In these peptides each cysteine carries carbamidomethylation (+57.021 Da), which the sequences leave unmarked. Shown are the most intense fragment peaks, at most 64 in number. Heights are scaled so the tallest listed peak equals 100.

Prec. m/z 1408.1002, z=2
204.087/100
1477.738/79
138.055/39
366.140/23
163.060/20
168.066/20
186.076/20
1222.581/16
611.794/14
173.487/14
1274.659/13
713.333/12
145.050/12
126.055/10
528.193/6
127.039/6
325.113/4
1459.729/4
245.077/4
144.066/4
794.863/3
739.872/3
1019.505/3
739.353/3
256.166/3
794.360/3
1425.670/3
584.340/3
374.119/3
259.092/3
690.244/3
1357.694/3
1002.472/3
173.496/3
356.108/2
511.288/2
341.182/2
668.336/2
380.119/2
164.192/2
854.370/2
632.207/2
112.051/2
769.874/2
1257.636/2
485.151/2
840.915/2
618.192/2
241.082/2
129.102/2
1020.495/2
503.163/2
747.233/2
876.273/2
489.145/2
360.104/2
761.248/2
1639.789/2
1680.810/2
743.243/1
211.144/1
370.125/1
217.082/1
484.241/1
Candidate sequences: no reliable match
Neutral mass: 2814.186 Da

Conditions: The sample originates from Homo sapiens. Conditions of this sample: strain: SH-SY5Y; material: conditioned culture medium (secretome); genotype: wild type; medium: serum-free RPMI. Proteolytic enzyme: trypsin. Spectra were acquired by HCD fragmentation; the instrument was Orbitrap Fusion.